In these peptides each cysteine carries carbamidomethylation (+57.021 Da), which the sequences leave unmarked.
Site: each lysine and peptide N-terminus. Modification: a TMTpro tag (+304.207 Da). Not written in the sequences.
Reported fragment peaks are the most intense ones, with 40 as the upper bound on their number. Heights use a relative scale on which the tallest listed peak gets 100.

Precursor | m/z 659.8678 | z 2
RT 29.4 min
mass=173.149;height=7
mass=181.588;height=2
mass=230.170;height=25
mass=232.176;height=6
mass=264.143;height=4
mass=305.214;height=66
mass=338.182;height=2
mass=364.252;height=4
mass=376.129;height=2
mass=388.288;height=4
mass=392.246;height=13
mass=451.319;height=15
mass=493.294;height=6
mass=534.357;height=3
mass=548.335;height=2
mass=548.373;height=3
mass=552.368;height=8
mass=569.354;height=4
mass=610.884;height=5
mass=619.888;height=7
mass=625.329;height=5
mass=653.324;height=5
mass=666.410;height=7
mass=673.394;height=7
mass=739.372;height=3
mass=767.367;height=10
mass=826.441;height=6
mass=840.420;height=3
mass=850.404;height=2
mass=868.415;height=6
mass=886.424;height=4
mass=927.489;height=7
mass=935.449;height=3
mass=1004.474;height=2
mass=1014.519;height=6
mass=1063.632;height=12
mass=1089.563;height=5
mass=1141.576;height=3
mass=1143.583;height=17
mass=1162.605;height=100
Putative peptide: SGSACTK
How sure: 80%
Lower-ranked matches: other, probability 20%
Annotation: [(305.214, "intact tag"), (364.252, "a1+"), (392.246, "b1+"), (451.319, "y1+"), (534.357, "y2-H2O+"), (552.368, "y2+"), (739.372, "a5+"), (767.367, "b5+"), (840.420, "a6+"), (850.404, "b6-H2O+"), (868.415, "b6+"), (927.489, "y6+")]

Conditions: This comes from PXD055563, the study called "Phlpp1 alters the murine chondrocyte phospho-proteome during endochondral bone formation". The sample under study is from Mus musculus. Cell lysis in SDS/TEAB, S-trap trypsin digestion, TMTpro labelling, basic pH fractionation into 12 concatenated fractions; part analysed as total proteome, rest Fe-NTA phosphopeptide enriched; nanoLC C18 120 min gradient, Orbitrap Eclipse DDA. Conditions of this sample: material: chondrocytes; extract: total protein (unenriched); fraction: 06. Protein digestion was performed with trypsin.